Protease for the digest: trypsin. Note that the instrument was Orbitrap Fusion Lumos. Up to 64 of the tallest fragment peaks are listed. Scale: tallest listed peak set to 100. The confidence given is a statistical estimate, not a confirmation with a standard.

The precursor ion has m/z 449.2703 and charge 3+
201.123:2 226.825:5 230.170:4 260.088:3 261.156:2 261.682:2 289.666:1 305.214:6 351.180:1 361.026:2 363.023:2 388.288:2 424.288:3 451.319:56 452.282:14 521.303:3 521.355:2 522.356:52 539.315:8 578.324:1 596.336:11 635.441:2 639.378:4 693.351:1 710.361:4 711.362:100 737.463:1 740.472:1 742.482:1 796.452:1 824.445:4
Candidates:
* [TMTpro]-FSGDIAK[TMTpro]	99%
Mods: a TMTpro tag on the N-terminus and a TMTpro tag on K7; Calculated monoisotopic mass: 1344.7898 Da; Precursor mass error: -0.6 ppm; Intensity explained: 88%; Bond coverage: 6 of 6; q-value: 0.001; Order taken from the database: none
Assigned peaks:
260.088 internal SGD
261.682 y2++
305.214 whole tag
424.288 a1
451.319 y1
452.282 b1
521.303 b2-H2O
522.356 y2
539.315 b2
578.324 b3-H2O
596.336 b3
635.441 y3
693.351 b4-H2O
711.362 b4
796.452 a5
824.445 b5